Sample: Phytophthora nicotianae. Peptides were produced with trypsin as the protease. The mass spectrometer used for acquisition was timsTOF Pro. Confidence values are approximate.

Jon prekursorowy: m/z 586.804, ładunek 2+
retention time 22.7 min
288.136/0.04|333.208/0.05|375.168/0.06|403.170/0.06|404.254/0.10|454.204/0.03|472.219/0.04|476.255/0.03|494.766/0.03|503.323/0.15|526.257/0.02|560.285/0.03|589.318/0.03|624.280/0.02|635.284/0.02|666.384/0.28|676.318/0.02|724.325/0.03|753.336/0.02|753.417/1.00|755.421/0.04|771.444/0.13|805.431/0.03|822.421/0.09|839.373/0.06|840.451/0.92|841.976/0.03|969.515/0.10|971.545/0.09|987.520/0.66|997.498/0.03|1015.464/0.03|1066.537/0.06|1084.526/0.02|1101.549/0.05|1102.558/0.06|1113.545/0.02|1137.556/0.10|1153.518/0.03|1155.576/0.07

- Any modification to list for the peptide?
  Nope.

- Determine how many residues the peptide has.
  Number of residues: 11.

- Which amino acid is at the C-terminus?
  Lysine [K].

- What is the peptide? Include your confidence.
  * ANFSSYVASVK (0.99)

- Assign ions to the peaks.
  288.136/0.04 ?|333.208/0.05 y3|375.168/0.06 ?|403.170/0.06 ?|404.254/0.10 y4|454.204/0.03 ?|472.219/0.04 ?|476.255/0.03 ?|494.766/0.03 ?|503.323/0.15 y5|526.257/0.02 ?|560.285/0.03 ?|589.318/0.03 ?|624.280/0.02 ?|635.284/0.02 ?|666.384/0.28 y6|676.318/0.02 ?|724.325/0.03 ?|753.336/0.02 ?|753.417/1.00 y7|755.421/0.04 ?|771.444/0.13 ?|805.431/0.03 ?|822.421/0.09 ?|839.373/0.06 ?|840.451/0.92 y8|841.976/0.03 ?|969.515/0.10 y9-H2O|971.545/0.09 ?|987.520/0.66 y9|997.498/0.03 ?|1015.464/0.03 ?|1066.537/0.06 ?|1084.526/0.02 y10-NH3|1101.549/0.05 y10|1102.558/0.06 y10 M+1|1113.545/0.02 ?|1137.556/0.10 ?|1153.518/0.03 ?|1155.576/0.07 ?

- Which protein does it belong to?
  5-methyltetrahydropteroyltriglutamate--homocysteine S-methyltransferase (L915_05555, W2H6F3), residues 133 to 143; it is shared, with other genes numbering 3.